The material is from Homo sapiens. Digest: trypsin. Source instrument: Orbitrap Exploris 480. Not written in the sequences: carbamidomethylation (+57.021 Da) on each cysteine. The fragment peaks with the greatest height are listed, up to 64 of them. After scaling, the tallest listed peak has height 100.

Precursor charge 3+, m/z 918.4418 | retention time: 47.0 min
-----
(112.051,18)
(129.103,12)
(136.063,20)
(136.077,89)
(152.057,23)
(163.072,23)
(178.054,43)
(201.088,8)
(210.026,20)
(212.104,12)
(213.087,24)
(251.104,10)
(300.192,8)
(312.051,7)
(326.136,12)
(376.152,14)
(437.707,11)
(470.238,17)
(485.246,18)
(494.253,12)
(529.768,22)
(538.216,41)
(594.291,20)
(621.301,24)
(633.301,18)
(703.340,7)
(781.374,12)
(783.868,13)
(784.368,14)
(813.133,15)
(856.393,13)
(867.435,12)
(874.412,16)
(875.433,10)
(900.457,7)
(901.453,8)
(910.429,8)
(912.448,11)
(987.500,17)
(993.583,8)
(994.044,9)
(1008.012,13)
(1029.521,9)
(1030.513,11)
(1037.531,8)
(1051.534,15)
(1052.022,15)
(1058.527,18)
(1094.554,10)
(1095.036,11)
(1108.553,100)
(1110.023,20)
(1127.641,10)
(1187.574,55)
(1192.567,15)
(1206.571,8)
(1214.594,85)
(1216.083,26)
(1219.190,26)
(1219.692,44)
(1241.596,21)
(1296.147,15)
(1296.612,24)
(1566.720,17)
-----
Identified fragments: y2 (163.072) | y3 (326.136) | y5 (538.216) | y11 (1192.567) | y14 (1566.720) | y14++ (783.868) | b4 (470.238) | b5 (633.301) | b8 (874.412) | b8++ (437.707) | b9 (987.500) | b9++ (494.253) | b10 (1058.527) | b10++ (529.768) | b11 (1187.574) | b11++ (594.291) | b14++ (781.374) | b18++ (1008.012) | b19++ (1051.534) | b20++ (1108.553) | b22++ (1214.594) | b8-H2O (856.393) | b9-H2O++ (485.246) | precursor-H2O+++ (912.448) | internal AE (201.088) | internal PN (212.104) | internal PD (213.087) | internal YS (251.104) | internal PDY (376.152) | imm. Y (136.077) | y14++ isotope (784.368)
Sequence: TRPDYPGSLAEPNYPRSLSNPDYSG
Assignment confidence: 99%
Other candidates: none
Chemical formula: C120H177N33O42 | Calculated monoisotopic mass: 2752.2729 Da | Mass error: +11.1 ppm | Intensity explained: 60% | Bonds covered: 12 of 24 | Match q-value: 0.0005 | Protein: Transmembrane channel-like protein 5 (TMC5, Q6UXY8) | Protein's organism: Homo sapiens | Observed mass: 2752.304 Da | Specificity: one end was not made by the enzyme | Order not fixed by the main ion series: T1-D4, P6-S8, P12-Y14, P15-L18, P21-D22, S24-G25